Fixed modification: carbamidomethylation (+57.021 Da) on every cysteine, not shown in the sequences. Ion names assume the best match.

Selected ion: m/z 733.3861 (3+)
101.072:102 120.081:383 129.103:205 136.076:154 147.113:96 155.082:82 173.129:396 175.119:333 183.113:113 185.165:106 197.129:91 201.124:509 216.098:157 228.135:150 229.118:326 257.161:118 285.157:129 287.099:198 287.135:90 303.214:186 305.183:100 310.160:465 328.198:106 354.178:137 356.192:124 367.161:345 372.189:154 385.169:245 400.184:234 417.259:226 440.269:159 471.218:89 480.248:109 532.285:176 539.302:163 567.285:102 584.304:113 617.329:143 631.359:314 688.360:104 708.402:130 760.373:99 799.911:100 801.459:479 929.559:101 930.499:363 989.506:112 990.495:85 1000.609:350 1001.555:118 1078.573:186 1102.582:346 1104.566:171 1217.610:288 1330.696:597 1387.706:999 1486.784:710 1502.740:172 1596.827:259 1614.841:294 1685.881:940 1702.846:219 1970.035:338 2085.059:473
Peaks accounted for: {"y1 +R": 175.119, "y2 +K": 303.214, "y3 +N": 417.259, "y4 +D": 532.285, "y5 +V": 631.359, "y7 +GL": 801.459, "y8 +E": 930.499, "y10 +TA": 1102.582, "y11 +D": 1217.610, "y12 +L": 1330.696, "y14 +GV": 1486.784, "y15 +Q": 1614.841, "y16 +A": 1685.881, "y20": 1970.035, "y21 +D": 2085.059, "b2 +ID": 229.118, "b5 +GGG": 400.184, "b7 +LA": 584.304, "y15-H2O": 1596.827, "a2": 201.124, "a5": 372.189, "internal GGL": 228.135, "internal QGV": 285.157, "internal DGGG": 287.099, "internal AQGV": 356.192, "imm. Q": 101.072}
Match: IDGGGLAQGVLDTAEGLVDNKR [0.99]
Mods: none
Formula: C92H156N28O34
Theoretical neutral mass: 2197.1339 Da
Precursor error: +1.2 ppm
From protein: Protein SEY1 homolog (Tb10.61.2200, Q388F1)
Location: 459-480
Neutral mass: 2197.136 Da
Order not fixed by the main ion series: G9-V10, T13-A14, G16-L17

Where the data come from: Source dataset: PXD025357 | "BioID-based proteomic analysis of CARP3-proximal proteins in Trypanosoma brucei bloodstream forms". Sample origin: Trypanosoma brucei. BioID streptavidin enrichment; short SDS-PAGE single band, reduction, alkylation, in-gel trypsin digest; nanoLC C18 108 min gradient on Q Exactive, positive mode, top-12 data-dependent HCD. Conditions of this sample: material: cells; time: bloodstream form. The digestion used trypsin. Tandem mass spectra were obtained on Q Exactive. Fragments with a clear isotope pattern were recalculated as singly charged ions.